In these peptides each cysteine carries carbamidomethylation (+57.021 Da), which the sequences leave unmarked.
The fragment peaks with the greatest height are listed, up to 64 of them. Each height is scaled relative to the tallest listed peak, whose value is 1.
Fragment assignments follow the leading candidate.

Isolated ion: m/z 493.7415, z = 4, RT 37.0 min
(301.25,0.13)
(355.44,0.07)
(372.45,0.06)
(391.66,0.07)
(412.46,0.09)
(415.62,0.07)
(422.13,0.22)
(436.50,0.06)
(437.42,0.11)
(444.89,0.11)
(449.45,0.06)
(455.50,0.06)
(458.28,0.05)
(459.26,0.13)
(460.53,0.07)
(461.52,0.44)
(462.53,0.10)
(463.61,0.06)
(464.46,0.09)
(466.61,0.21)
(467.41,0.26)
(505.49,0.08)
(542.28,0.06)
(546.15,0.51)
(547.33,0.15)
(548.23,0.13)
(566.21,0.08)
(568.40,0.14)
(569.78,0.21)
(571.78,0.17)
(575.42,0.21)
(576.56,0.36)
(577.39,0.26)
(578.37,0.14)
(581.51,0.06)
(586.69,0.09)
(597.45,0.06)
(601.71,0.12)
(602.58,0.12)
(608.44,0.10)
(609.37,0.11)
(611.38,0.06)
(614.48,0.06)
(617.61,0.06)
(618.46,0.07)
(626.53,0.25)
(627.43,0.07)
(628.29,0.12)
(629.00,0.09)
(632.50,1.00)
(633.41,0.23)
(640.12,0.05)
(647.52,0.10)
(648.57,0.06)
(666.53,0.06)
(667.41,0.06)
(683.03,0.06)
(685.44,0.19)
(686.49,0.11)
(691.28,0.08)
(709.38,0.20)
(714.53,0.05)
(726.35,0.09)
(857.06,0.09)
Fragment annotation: 459.26 is y4, 546.15 is y5, 547.33 is y5+i, 575.42 is b9^2, 581.51 is y10^2, 632.50 is b10^2, 691.28 is y6-H2O, 709.38 is y6
Best candidate: EYMEEEIPKNYSIAQK
Estimated probability: 90%
Not ruled out: none close
Monoisotopic mass: 1970.9295 Da
Precursor error: +3.7 ppm
Organism: Homo sapiens
Stretches of unproven order: E1-E6, I7-K9, I13-K16

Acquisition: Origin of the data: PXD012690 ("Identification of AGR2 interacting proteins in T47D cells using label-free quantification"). The specimen is from Homo sapiens. Sample details: strain: T47D; material: cell lysate pull-down eluate; medium: DMEM high glucose with 10% fetal bovine serum. The protease here was trypsin. Fragmentation by CID; spectra measured on LTQ Orbitrap Velos. Fragment tolerance: 0.5 m/z.